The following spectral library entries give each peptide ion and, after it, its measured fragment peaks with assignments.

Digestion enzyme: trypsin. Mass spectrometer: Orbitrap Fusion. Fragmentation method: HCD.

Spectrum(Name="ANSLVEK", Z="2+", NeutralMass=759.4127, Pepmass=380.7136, mz_array=[84.081, 86.096, 87.055, 100.112, 110.071, 129.102, 130.086, 136.076, 141.066, 147.113, 158.092, 169.061, 173.128, 173.464, 175.119, 177.031, 183.113, 185.165, 186.087, 187.107, 197.128, 201.123, 202.083, 228.098, 229.118, 233.057, 240.134, 247.108, 249.052, 250.961, 251.068, 255.109, 256.093, 258.145, 265.042, 265.118, 267.063, 270.145, 273.119, 276.155, 291.021, 293.995, 300.192, 305.010, 307.043, 308.090, 309.032, 315.166, 317.995, 323.021, 323.171, 335.125, 341.182, 352.001, 361.986, 363.079, 365.040, 375.224, 383.050, 488.308, 575.340, 671.372, 672.358, 689.383], intensity_array=[9, 16, 3, 4, 5, 27, 18, 11, 26, 40, 7, 25, 12, 8, 7, 6, 5, 5, 19, 5, 3, 17, 3, 5, 9, 5, 8, 9, 8, 5, 25, 10, 5, 24, 5, 12, 4, 4, 4, 30, 16, 5, 7, 4, 12, 4, 45, 8, 5, 22, 7, 34, 18, 14, 17, 6, 66, 33, 100, 8, 30, 4, 13, 13], label=["imm K-17", "imm L/I", "imm N", "", "", "y1-18", "y1-17", "", "", "y1", "a2", "b2-17", "", "", "", "", "", "", "b2", "", "", "", "", "", "", "", "", "", "", "", "", "b3-18", "b3-17", "y2-18", "", "", "", "", "b3", "y2", "", "", "SLV internal", "", "", "", "", "NSL internal", "", "", "", "", "", "", "", "", "", "y3", "", "y4", "y5", "y6-18", "y6-17", "y6"])
Est. probability: 0.99

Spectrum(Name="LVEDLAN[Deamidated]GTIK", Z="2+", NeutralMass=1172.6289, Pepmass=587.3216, mz_array=[110.071, 120.081, 126.091, 129.102, 130.086, 133.086, 136.076, 143.118, 147.113, 157.133, 169.133, 171.113, 173.128, 175.119, 183.112, 185.128, 185.165, 187.144, 197.128, 199.180, 201.123, 207.113, 213.087, 213.160, 215.139, 229.118, 231.097, 233.132, 234.145, 241.082, 243.134, 244.165, 261.126, 262.085, 303.202, 371.228, 374.211, 412.254, 418.266, 425.130, 454.264, 466.266, 533.292, 564.277, 565.333, 569.256, 604.329, 693.366, 712.402, 717.412, 750.340, 796.383, 799.432, 832.439, 879.384, 909.460, 914.459, 943.472, 961.481, 964.490, 965.493, 987.564, 992.469, 1045.556], intensity_array=[17, 37, 59, 32, 16, 11, 43, 22, 36, 48, 19, 11, 25, 20, 10, 40, 100, 24, 11, 17, 25, 11, 12, 43, 20, 14, 15, 48, 11, 17, 12, 14, 28, 15, 16, 10, 21, 18, 14, 13, 44, 25, 24, 28, 18, 14, 22, 41, 14, 11, 16, 47, 11, 17, 17, 30, 16, 10, 52, 19, 27, 12, 15, 12], label=["", "", "", "y1-18", "y1-17", "", "", "", "y1", "", "", "", "", "", "", "", "a2", "", "", "", "", "", "", "b2", "", "", "", "", "", "", "", "", "", "", "", "", "", "", "y4", "", "", "", "y5", "", "", "", "y6", "", "", "y7", "", "", "", "y8", "", "", "", "y9-18", "y9", "", "", "", "", ""])
Est. probability: 0.99

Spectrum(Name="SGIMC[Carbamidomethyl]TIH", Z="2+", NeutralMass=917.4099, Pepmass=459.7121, mz_array=[102.055, 104.053, 110.072, 117.066, 120.081, 129.102, 130.086, 136.062, 136.076, 143.118, 145.061, 147.113, 156.077, 159.077, 167.056, 169.134, 171.113, 173.129, 173.459, 173.469, 175.119, 187.071, 187.144, 191.118, 197.129, 201.123, 204.134, 215.139, 217.137, 219.113, 225.043, 235.144, 239.095, 243.134, 244.166, 258.145, 259.093, 269.161, 272.166, 292.079, 295.104, 299.062, 302.099, 315.167, 331.144, 359.029, 369.122, 370.209, 375.116, 393.127, 407.229, 429.089, 445.120, 446.263, 488.199, 506.299, 530.239, 543.325, 575.304, 661.280, 686.334, 704.346, 717.448, 734.409], intensity_array=[9, 11, 16, 10, 66, 30, 18, 12, 39, 26, 17, 22, 76, 39, 46, 11, 9, 11, 18, 9, 13, 19, 14, 71, 8, 13, 20, 14, 12, 20, 33, 10, 43, 10, 31, 36, 14, 21, 16, 8, 12, 28, 15, 10, 9, 100, 8, 12, 13, 17, 15, 56, 9, 11, 10, 8, 46, 29, 20, 72, 11, 61, 9, 12], label=["", "imm M", "imm H", "a2", "", "", "", "", "", "", "b2", "", "y1", "", "", "", "", "", "", "", "", "", "", "", "", "", "", "", "", "", "", "", "", "", "", "b3", "", "y2", "", "", "", "", "", "", "y5^2", "", "", "y3", "MC[Carbamidomethyl]T-18 internal", "MC[Carbamidomethyl]T internal", "", "", "", "", "", "", "y4", "", "", "y5", "", "", "", ""])
Est. probability: 0.99